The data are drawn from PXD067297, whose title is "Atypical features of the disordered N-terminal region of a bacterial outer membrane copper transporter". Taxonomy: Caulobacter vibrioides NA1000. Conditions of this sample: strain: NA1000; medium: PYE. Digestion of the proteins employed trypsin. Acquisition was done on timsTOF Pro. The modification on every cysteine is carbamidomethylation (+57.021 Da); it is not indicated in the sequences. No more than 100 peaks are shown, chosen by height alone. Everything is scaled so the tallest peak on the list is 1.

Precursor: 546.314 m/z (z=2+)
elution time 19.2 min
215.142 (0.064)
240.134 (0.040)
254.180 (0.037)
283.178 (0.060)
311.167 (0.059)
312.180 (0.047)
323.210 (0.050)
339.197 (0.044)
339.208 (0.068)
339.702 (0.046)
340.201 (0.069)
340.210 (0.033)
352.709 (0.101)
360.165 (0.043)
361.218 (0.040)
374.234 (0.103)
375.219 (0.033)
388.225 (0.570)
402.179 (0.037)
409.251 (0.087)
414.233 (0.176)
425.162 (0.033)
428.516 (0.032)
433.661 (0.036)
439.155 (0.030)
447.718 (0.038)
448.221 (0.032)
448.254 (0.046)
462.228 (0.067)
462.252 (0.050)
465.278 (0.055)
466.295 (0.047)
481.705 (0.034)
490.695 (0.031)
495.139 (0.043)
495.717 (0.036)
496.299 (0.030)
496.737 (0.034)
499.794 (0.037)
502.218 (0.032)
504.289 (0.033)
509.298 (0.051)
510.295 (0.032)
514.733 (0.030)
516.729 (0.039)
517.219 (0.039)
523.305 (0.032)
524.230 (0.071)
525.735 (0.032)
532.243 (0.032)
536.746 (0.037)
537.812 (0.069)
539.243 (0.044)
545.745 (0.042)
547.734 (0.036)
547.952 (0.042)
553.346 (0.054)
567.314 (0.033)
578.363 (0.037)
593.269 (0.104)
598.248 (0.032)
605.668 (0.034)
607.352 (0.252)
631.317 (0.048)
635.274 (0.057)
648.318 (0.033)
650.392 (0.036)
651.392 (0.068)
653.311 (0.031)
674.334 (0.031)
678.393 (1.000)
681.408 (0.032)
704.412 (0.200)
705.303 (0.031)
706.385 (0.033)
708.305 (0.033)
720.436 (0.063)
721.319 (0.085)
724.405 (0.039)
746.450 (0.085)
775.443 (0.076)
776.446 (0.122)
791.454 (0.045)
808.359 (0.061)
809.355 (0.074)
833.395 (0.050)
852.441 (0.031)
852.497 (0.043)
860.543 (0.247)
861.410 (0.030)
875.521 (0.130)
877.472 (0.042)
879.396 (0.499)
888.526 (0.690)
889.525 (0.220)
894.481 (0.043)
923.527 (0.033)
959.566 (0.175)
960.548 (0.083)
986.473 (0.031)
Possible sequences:
  APAKPAAAPLAGG [confident]
Modifications: none
Molecular formula: C49H82N14O14
Share of listed intensity explained: 42%
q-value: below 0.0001
Organism: Caulobacter vibrioides
Neutral mass: 1090.613 Da
Order not shown by the fragments: A1-P2
Annotation: 678.393 b8+ | 888.526 b10+ | 388.225 b9++ | 607.352 b7+ | 889.525 b10+ isotope | 414.233 y5+ | 959.566 b11+ | 775.443 b9+ | 465.278 b5+ | 339.702 b8++ | 448.254 b5-NH3+ | 852.497 y10+ | 240.134 b3+ | 724.405 y9+ | 499.794 b12-H2O++ | 650.392 a8+ | 923.527 y11+
Likely also present: TIASQMESAR, 2+, precursor 547.27. Ions: 462.228 y4+ | 593.269 y5+ | 808.359 y7+ | 879.396 y8+